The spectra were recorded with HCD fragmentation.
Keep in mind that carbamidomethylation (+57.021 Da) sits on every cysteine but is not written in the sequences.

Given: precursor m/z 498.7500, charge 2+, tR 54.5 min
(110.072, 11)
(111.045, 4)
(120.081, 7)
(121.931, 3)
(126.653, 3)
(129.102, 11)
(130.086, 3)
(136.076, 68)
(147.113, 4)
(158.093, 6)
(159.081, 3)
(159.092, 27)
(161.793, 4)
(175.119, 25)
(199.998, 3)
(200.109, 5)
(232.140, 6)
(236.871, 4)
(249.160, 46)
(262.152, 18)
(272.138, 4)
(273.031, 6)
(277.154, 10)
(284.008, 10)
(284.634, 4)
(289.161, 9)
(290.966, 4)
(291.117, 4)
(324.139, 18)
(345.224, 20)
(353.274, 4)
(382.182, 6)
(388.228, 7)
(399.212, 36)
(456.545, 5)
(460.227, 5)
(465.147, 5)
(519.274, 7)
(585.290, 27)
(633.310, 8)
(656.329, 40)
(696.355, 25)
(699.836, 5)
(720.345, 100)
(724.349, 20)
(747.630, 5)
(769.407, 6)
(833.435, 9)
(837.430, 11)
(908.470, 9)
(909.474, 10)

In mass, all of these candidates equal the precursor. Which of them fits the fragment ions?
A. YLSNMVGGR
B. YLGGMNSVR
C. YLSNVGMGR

Answer: A (YLSNMVGGR). b and y ions matched to peaks: 9 for A, 4 for B and 7 for C.

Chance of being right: 99%
Fragment ions: y1 (175.119), y2 (232.140), y3 (289.161), y4 (388.228), y5 (519.274), y6 (633.310), y7 (720.345), y8 (833.435), b2 (277.154), y1-NH3 (158.093), y3-NH3 (272.138), a2 (249.160), imm(Y) (136.076)